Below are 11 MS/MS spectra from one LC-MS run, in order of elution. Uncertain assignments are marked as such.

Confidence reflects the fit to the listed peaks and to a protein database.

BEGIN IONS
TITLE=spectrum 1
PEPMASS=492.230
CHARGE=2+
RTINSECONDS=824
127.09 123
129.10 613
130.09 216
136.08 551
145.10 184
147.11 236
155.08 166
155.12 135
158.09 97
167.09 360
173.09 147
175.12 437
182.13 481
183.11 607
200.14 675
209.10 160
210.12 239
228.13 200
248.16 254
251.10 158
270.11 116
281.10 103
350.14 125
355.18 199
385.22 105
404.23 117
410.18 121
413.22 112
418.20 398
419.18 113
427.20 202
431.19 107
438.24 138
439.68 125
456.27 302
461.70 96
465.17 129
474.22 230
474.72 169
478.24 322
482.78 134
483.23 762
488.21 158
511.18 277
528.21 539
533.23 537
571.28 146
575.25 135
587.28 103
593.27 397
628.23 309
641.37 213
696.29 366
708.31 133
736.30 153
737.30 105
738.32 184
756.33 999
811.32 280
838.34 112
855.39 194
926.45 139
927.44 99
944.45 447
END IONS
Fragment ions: y1 at 147.11 | y2 at 248.16 | y3 at 385.22 | y5 at 593.27 | y6 at 756.33 | y7 at 855.39 | b2 at 228.13 | b4 at 528.21 | b6 at 736.30 | b7(2+) at 419.18 | y1-H2O at 129.10 | y1-NH3 at 130.09 | y4-H2O at 438.24 | y5-H2O at 575.25 | y6-H2O at 738.32 | b2-H2O at 210.12 | b4-NH3 at 511.18 | b7-H2O(2+) at 410.18 | a2 at 200.14 | a6 at 708.31 | prec-H2O(2+) at 483.23 | immonium Y at 136.08
Proposed peptides:
1) QVYDAHTK plus a sodium ion in place of a proton (+21.982 Da), site not determined	90%

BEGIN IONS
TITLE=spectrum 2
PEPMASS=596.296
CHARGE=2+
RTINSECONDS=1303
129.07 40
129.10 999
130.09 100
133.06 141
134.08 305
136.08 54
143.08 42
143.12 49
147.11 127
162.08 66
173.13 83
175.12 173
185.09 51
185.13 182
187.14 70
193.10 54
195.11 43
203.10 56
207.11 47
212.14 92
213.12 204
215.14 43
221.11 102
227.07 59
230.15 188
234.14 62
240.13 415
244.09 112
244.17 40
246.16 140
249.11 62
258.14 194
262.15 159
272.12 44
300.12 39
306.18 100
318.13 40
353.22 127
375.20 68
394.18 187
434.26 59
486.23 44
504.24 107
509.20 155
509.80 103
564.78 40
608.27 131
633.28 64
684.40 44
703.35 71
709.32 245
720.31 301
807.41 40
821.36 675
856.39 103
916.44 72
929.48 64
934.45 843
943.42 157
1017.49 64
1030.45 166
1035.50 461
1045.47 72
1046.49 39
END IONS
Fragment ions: -
Proposed peptides: unidentified

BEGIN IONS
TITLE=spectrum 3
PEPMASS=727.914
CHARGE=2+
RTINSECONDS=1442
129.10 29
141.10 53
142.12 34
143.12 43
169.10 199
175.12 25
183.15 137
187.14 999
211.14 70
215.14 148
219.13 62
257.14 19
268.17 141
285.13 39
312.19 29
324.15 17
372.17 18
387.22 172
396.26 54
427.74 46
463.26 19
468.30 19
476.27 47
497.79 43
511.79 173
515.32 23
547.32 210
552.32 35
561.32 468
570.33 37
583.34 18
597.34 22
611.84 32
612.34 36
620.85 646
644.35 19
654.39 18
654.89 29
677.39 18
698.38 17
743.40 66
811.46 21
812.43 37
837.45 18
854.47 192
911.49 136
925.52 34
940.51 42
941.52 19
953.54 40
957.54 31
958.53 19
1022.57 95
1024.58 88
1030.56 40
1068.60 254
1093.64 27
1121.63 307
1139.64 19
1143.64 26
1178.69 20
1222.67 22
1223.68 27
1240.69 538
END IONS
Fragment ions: y2 at 219.13 | y4 at 387.22 | y5 at 515.32 | y6 at 644.35 | y9 at 1030.56 | y10 at 1143.64 | y11 at 1240.69 | y11(2+) at 620.85 | y12(2+) at 677.39 | b2 at 215.14 | b3 at 312.19 | b7 at 811.46 | b8 at 940.51 | b9 at 1068.60 | b10(2+) at 583.34 | y8-H2O at 911.49 | y11-H2O at 1222.67 | y11-NH3 at 1223.68 | y11-H2O(2+) at 611.84 | y11-NH3(2+) at 612.34 | a2 at 187.14 | int(PA-CO) at 141.10 | int(PA) at 169.10 | int(IP-CO) at 183.15 | int(IP) at 211.14 | int(PAV) at 268.17 | int(KPAV) at 396.26 | int(PITR) at 468.30
Proposed peptides:
1) TIPITREEKPAVT	99%
Mods: none
Molecular formula: C64H111N17O21
Bonds covered: 9 of 12

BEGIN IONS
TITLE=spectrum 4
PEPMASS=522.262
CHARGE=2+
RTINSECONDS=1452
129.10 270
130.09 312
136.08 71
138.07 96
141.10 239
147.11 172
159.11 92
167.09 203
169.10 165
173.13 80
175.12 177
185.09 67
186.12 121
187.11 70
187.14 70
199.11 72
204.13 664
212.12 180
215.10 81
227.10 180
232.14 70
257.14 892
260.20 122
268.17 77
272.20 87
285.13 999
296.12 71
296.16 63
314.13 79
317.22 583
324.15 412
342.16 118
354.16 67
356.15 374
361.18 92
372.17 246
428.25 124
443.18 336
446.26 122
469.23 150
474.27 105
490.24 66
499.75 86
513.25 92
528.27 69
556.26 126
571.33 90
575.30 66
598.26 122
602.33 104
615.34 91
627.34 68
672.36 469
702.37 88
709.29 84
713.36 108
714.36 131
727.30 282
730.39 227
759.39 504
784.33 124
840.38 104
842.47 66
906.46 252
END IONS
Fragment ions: y1 at 204.13 | y2 at 317.22 | y3 at 446.26 | y4 at 575.30 | y5 at 672.36 | y6 at 759.39 | y7 at 906.46 | b2 at 285.13 | b3 at 372.17 | b5 at 598.26 | b6 at 727.30 | b7 at 840.38 | y1-H2O at 186.12 | y1-NH3 at 187.11 | y3-H2O at 428.25 | b3-H2O at 354.16 | b6-H2O at 709.29 | a2 at 257.14 | prec-H2O(2+) at 513.25 | int(SP) at 185.09 | int(PE-CO) at 199.11 | int(PE) at 227.10 | int(SPE-H2O) at 296.12 | int(SPE) at 314.13 | int(PEE) at 356.15 | int(SPEE) at 443.18 | int(PEEL) at 469.23
Proposed peptides:
1) HFSPEELK[Carbamidomethyl]	75%

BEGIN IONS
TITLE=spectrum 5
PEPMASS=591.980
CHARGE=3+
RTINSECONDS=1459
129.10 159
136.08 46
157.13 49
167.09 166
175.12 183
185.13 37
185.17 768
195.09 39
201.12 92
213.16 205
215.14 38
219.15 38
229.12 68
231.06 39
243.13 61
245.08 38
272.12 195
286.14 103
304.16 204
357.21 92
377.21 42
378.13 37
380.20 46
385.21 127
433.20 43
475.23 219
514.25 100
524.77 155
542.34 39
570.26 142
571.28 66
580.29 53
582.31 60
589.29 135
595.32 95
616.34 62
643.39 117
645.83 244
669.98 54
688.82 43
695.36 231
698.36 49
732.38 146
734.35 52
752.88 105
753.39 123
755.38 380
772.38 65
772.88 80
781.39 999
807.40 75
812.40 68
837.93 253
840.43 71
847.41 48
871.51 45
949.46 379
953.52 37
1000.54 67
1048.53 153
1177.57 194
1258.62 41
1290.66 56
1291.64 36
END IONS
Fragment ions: y1 at 175.12 | y2 at 304.16 | y3 at 433.20 | y4 at 570.26 | y5 at 698.36 | y6 at 755.38 | y7 at 949.46 | y7(2+) at 475.23 | y8 at 1048.53 | y8(2+) at 524.77 | y9 at 1177.57 | y9(2+) at 589.29 | y10 at 1290.66 | y10(2+) at 645.83 | y11(2+) at 695.36 | y12(2+) at 752.88 | y13(2+) at 781.39 | y14(2+) at 837.93 | b2 at 213.16 | b4 at 385.21 | y9-H2O(2+) at 580.29 | y13-H2O(2+) at 772.38 | y13-NH3(2+) at 772.88 | a2 at 185.17 | a4 at 357.21 | int(EV-CO) at 201.12 | int(IE-CO) at 215.14 | int(EV) at 229.12 | int(IE) at 243.13 | int(GDV) at 272.12 | int(LGD) at 286.14
Proposed peptides:
1) VLGDVIEVH[Carbamidomethyl]GKHEER	75%

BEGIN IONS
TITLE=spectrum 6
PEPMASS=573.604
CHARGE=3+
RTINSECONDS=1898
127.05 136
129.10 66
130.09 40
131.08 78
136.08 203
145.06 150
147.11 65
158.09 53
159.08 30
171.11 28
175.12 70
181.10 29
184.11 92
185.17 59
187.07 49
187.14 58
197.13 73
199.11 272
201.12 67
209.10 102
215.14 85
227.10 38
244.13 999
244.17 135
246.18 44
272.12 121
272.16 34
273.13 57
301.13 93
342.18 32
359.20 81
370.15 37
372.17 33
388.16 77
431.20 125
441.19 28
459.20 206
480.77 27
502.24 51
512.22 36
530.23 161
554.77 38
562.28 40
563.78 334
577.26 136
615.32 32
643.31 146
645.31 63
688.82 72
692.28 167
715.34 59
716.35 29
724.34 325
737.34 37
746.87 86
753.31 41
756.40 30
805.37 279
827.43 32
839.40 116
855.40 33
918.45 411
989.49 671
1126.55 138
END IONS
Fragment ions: y5 at 577.26 | y6 at 692.28 | y7 at 805.37 | y8 at 918.45 | y9 at 989.49 | y10 at 1126.55 | y10(2+) at 563.78 | y11(2+) at 645.31 | y12(2+) at 688.82 | y13(2+) at 724.34 | b2 at 272.12 | y10-H2O(2+) at 554.77 | y13-H2O(2+) at 715.34 | a1 at 145.06 | a2 at 244.13 | int(AS-CO) at 131.08 | int(AS) at 159.08 | int(VA) at 171.11 | int(HA) at 209.10 | int(YH-CO) at 273.13 | int(YH) at 301.13 | int(SYH-H2O) at 370.15 | int(YHA) at 372.17 | int(SYH) at 388.16 | int(ASYH) at 459.20 | immonium Y at 136.08
Proposed peptides:
1) [Carbamidomethyl]-DVASYHALLDREESG	70%

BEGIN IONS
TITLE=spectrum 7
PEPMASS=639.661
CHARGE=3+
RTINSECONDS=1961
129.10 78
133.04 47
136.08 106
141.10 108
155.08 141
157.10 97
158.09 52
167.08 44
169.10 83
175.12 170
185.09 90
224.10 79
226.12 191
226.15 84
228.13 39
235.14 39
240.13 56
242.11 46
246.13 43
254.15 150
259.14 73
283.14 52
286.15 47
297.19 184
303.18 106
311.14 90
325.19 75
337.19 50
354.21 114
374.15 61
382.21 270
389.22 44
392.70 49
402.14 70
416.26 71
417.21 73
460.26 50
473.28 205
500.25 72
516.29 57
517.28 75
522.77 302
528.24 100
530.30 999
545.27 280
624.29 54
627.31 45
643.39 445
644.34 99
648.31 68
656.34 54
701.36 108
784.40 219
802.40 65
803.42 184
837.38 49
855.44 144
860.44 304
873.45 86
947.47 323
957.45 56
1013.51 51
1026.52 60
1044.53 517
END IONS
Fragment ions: y1 at 175.12 | y3 at 303.18 | y4 at 416.26 | y5 at 473.28 | y6 at 530.30 | y7 at 643.39 | y8 at 803.42 | y9 at 860.44 | y10 at 947.47 | y11 at 1044.53 | y11(2+) at 522.77 | b2 at 226.12 | b3 at 283.14 | b4 at 382.21 | b5 at 545.27 | b6 at 644.34 | b7 at 701.36 | b8 at 802.40 | b9 at 873.45 | y1-NH3 at 158.09 | y3-NH3 at 286.15 | y11-H2O at 1026.52 | b8-H2O at 784.40 | b9-H2O at 855.44 | a4 at 354.21 | a5 at 517.28 | int(GV-CO) at 129.10 | int(AP-CO) at 141.10 | int(PG) at 155.08 | int(GV) at 157.10 | int(PS-H2O) at 167.08 | int(AP) at 169.10 | int(PS) at 185.09 | int(PSG-H2O) at 224.10 | int(IGG) at 228.13 | int(PSG) at 242.11 | int(PGV) at 254.15 | int(PSGC[Carbamidomethyl]) at 402.14 | int(PGVY) at 417.21 | immonium C(cam) at 133.04 | immonium Y at 136.08
Proposed peptides:
1) [Carbamidomethyl]-APGVYVGTAPSGC[Carbamidomethyl]IGGLGAR	45%

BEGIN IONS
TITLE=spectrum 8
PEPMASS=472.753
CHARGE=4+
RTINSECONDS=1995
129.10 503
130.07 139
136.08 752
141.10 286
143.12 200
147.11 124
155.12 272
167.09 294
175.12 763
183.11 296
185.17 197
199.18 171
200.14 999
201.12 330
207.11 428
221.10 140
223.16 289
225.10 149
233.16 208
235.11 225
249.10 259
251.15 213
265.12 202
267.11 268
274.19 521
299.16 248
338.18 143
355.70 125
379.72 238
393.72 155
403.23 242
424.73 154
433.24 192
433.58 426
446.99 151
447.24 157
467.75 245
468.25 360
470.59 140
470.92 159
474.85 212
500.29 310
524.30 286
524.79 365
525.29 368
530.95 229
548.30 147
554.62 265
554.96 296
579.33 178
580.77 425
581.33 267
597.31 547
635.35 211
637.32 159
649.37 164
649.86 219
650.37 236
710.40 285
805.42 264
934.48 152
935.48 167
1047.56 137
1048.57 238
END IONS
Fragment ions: y1 at 175.12 | y2 at 274.19 | y3 at 403.23 | y4 at 597.31 | y4(2+) at 299.16 | y5 at 710.40 | y5(2+) at 355.70 | y7 at 934.48 | y7(2+) at 467.75 | y8 at 1047.56 | y8(2+) at 524.30 | y10(3+) at 433.24 | a2 at 200.14 | prec-H2O(4+) at 468.25 | int(LSH) at 338.18 | immonium Y at 136.08 | y7+i at 935.48
Proposed peptides:
1) NIAYEHILSHLH[Carbamidomethyl]EVR	75%

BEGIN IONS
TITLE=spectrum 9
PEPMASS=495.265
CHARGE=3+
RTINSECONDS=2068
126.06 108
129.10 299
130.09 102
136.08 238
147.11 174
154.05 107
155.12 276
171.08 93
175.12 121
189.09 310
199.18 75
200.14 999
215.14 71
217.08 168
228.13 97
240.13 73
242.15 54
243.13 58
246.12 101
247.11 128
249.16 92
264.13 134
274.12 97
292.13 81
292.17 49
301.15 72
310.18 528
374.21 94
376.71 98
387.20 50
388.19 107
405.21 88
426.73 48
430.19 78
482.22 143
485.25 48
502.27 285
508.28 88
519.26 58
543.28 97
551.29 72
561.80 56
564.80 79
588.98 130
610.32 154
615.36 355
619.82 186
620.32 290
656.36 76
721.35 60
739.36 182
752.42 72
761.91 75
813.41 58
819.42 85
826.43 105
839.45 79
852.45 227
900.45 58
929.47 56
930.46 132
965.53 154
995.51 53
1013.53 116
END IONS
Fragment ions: y1 at 147.11 | y2 at 310.18 | y4 at 482.22 | y5 at 610.32 | y6 at 739.36 | y7 at 852.45 | y7(2+) at 426.73 | y8 at 965.53 | y9(2+) at 564.80 | b2 at 228.13 | b4 at 519.26 | y1-H2O at 129.10 | y1-NH3 at 130.09 | y2-H2O at 292.17 | y6-H2O at 721.35 | y10-H2O(2+) at 619.82 | y10-NH3(2+) at 620.32 | a2 at 200.14 | int(LE-CO) at 215.14 | int(LQ) at 242.15 | int(LE) at 243.13 | int(QY-CO) at 264.13 | int(QY) at 292.13 | int(KGD) at 301.15 | int(LQY) at 405.21 | int(EKGD) at 430.19 | immonium Y at 136.08
Proposed peptides:
1) [Carbamidomethyl]-GLQYLLEKGDYK	70%

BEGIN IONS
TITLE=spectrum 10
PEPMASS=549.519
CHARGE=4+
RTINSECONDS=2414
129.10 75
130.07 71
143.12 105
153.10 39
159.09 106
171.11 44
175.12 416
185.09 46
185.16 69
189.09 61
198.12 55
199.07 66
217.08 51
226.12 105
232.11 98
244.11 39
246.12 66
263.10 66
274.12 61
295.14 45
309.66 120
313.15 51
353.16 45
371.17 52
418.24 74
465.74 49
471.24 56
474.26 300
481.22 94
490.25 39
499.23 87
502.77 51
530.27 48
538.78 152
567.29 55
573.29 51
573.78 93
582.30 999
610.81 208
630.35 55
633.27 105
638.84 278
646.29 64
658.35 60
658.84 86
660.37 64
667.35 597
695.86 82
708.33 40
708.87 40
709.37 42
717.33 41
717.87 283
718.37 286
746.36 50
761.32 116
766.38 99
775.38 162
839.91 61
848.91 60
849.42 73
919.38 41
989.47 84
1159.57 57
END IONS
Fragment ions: y1 at 175.12 | y3 at 418.24 | y5 at 660.37 | y7(2+) at 474.26 | y8(2+) at 538.78 | y9(2+) at 582.30 | y10(2+) at 638.84 | y11(2+) at 667.35 | y12(2+) at 717.87 | y13(2+) at 775.38 | y14(2+) at 848.91 | b2 at 226.12 | b3 at 313.15 | b4 at 499.23 | b5 at 646.29 | b6 at 761.32 | y7-NH3(2+) at 465.74 | y9-H2O(2+) at 573.29 | y9-NH3(2+) at 573.78 | y12-H2O(2+) at 708.87 | y13-H2O(2+) at 766.38 | y14-H2O(2+) at 839.91 | b3-H2O at 295.14 | b4-H2O at 481.22 | a2 at 198.12 | a4 at 471.24 | int(GL-CO) at 143.12 | int(GL) at 171.11 | int(PS) at 185.09 | int(DT-CO) at 189.09 | int(DT-H2O) at 199.07 | int(DT) at 217.08 | int(FD) at 263.10 | int(PSW-H2O) at 353.16 | int(PSW) at 371.17 | int(EMRL) at 530.27 | int(PSWFD) at 633.27 | immonium W at 159.09 | y12-H2O(2+)+i at 709.37 | y12(2+)+i at 718.37
Proposed peptides:
1) [Carbamidomethyl]-APSWFDTGLSEMRLEKDR	75%

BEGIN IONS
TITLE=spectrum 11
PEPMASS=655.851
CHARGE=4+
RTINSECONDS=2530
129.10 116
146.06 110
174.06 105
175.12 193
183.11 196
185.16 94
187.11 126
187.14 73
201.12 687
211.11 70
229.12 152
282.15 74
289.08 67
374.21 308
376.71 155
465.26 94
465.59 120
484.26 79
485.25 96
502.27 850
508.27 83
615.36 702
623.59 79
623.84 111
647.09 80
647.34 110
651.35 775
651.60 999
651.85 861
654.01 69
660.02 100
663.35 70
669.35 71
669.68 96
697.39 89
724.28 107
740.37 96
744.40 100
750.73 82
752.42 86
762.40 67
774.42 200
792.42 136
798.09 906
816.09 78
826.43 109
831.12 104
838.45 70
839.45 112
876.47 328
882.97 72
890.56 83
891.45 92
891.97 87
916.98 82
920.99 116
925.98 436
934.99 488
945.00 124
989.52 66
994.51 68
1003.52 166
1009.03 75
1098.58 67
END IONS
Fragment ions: y1 at 175.12 | y3 at 374.21 | y4 at 502.27 | y5 at 615.36 | y6 at 752.42 | y6(2+) at 376.71 | y7 at 839.45 | y12(2+) at 697.39 | y12(3+) at 465.26 | y13(3+) at 508.27 | y14(2+) at 826.43 | y15(2+) at 882.97 | y19(3+) at 750.73 | y20(3+) at 774.42 | y21(3+) at 798.09 | y22(3+) at 831.12 | y22(4+) at 623.59 | b2 at 229.12 | b10 at 1098.58 | b17(2+) at 934.99 | b18(2+) at 1003.52 | b18(3+) at 669.35 | b22(3+) at 816.09 | y4-H2O at 484.26 | y4-NH3 at 485.25 | b2-H2O at 211.11 | b3-H2O at 282.15 | b8-H2O at 838.45 | b17-H2O(2+) at 925.98 | b18-H2O(2+) at 994.51 | a2 at 201.12 | prec-H2O(4+) at 651.35 | prec-NH3(4+) at 651.60 | y12(3+)+i at 465.59 | y22(4+)+i at 623.84 | prec-NH3(4+)+i at 651.85 | b18(3+)+i at 669.68
Proposed peptides:
1) EVAALRSQ[Deamidated]LEEGREVLSHLQAQR	90%
Mods: deamidation on Q8
Molecular formula: C110H186N36O38
Bonds covered: 14 of 22

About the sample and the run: Organism(s): Homo sapiens. The study quantifies dehydroalanine and dehydrobutyrine modifications on human lens proteins as a function of donor age and age-related nuclear cataract. Lenses from donors of different age groups, with or without cataract, were dissected into regions and fractionated by solubility before label-free proteomics. Sample conditions: material: lens fiber cells; extract: urea-insoluble fraction. The proteins were cleaved with trypsin. Tandem mass spectra were obtained on Q Exactive by means of HCD fragmentation.